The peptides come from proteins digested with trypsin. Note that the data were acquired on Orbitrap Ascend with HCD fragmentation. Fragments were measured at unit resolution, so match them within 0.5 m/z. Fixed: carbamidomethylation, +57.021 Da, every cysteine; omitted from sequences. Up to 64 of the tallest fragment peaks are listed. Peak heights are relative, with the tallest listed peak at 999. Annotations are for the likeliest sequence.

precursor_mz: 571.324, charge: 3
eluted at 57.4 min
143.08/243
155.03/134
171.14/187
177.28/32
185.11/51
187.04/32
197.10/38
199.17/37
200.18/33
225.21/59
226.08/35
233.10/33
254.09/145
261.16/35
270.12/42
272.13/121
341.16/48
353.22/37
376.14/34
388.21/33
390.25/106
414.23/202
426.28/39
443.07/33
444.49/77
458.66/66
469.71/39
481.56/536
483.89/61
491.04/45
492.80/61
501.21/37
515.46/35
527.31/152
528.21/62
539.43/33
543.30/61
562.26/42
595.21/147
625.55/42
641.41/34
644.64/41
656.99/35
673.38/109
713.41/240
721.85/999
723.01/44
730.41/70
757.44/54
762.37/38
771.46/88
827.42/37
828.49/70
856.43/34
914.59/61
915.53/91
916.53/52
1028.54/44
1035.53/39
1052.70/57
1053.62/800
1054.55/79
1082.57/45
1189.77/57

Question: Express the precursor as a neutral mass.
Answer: (m/z − 1.00728) × 3 = 1710.950 Da.

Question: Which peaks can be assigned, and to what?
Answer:
| m/z | ion |
|---|---|
| 721.85 | y13^2+ |
| 1053.62 | y9 |
| 481.56 | y13^3+ |
| 143.08 | a2 |
| 713.41 | y6 |
| 414.23 | y4 |
| 171.14 | b2 |
| 527.31 | y5 |
| 595.21 | y10^2+ |
| 673.38 | y12^2+ |
| 771.46 | y14^2+ |
| 1054.55 | y9 M+1 |
| 828.49 | y7 |
| 528.21 | y5 M+1 |
| 1189.77 | y10 |
| 185.11 | y1 |
| 270.12 | b3 |
| 1035.53 | y9-H2O |

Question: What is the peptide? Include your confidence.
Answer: AVVPGVK[+8.0142]PQDWISAAR[+10.0083]
ID confidence: 99%